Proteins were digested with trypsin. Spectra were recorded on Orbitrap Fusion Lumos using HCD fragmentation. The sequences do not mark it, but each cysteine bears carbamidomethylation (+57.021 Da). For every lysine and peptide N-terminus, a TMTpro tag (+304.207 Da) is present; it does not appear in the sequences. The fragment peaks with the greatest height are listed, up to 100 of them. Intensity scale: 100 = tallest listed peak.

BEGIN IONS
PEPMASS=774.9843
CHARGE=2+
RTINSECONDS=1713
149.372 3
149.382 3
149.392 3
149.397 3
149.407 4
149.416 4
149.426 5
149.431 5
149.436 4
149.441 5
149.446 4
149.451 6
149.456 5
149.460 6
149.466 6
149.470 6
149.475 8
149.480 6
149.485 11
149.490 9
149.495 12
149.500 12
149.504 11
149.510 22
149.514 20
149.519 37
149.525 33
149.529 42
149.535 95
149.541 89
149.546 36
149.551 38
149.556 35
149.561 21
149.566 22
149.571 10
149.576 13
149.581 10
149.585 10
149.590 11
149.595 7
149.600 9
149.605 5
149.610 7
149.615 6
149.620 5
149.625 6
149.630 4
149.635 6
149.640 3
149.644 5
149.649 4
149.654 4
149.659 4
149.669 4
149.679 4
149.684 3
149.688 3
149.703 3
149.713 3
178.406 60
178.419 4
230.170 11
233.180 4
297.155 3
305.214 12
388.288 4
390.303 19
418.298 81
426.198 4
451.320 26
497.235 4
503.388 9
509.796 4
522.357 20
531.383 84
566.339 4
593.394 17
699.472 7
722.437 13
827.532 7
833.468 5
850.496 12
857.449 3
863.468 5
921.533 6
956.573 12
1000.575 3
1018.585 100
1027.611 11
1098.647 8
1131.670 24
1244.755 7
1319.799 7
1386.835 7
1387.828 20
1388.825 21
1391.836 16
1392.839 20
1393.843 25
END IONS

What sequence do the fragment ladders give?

The precursor is at m/z 774.9843, its charge is 2+, and its neutral mass is 1547.954 Da.

y-ion series, C-terminus onward, starting at 19.018 (water plus a proton):
y1 451.320: +432.302 = K(+304.21)
y2 522.357: +71.037 = A
y3 593.394: +71.037 = A
y4 722.437: +129.043 = E
y5 850.496: +128.059 = Q
y6 921.533: +71.037 = A
y7 1018.585: +97.052 = P
y8 1131.670: +113.085 = L/I
Interval from the last y ion to the full peptide (MH+): 417.29 = L/I with the terminal +304.21

b series read N-terminus first; origin at a proton (1.007):
b1 418.298: +417.291 = L/I with the terminal +304.21
b2 531.383: +113.085 = L/I
b4 699.472: +168.089 = maybe A + P; order not shown
b5 827.532: +128.060 = Q
b6 956.573: +129.041 = E
b7 1027.611: +71.038 = A
b8 1098.647: +71.036 = A
Spacing between the final b ion and MH+ minus water: 432.30 = K(+304.21)

The matched sequence, LLPAQEAAK, has a theoretical mass of 1547.953 Da. The steps do not tell L from I, so the letters chosen there are not shown by the ladders.

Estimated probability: 0.99
Annotated peaks:
mz,ion
451.320,y1 +K
522.357,y2 +A
593.394,y3 +A
722.437,y4 +E
850.496,y5 +Q
921.533,y6 +A
1018.585,y7 +P
509.796,y7++
1131.670,y8 +L
566.339,y8++
418.298,b1 +L
531.383,b2 +L
699.472,b4 +PA
827.532,b5 +Q
956.573,b6 +E
1027.611,b7 +A
1098.647,b8 +A
833.468,y5-NH3
1000.575,y7-H2O
390.303,a1
503.388,a2
297.155,internal PAQ
426.198,internal PAQE
497.235,internal PAQEA
305.214,intact tag